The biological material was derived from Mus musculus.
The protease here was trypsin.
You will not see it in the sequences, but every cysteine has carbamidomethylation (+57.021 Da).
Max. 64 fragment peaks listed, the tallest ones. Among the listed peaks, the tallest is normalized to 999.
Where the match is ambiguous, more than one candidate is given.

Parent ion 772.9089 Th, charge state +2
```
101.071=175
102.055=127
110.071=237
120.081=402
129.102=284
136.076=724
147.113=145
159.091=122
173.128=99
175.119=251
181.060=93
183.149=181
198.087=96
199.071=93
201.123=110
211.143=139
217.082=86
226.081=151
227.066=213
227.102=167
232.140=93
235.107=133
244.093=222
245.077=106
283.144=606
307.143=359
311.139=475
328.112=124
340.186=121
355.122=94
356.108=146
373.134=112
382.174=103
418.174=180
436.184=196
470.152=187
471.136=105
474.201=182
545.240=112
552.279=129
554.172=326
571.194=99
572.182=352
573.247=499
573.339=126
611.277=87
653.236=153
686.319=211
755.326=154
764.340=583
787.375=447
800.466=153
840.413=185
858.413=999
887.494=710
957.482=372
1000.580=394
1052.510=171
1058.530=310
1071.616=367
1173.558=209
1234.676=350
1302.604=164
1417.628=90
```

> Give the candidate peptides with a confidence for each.
YFYAISNIEVIGR
Assignment confidence: 0.99

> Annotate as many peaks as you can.
102.055 immonium E, 120.081 immonium F, 136.076 immonium Y, 175.119 y1, 232.140 y2, 283.144 a2, 311.139 b2, 382.174 FYA internal, 474.201 b3, 545.240 b4, 573.339 y5, 800.466 y7, 887.494 y8, 1000.580 y9, 1071.616 y10, 1234.676 y11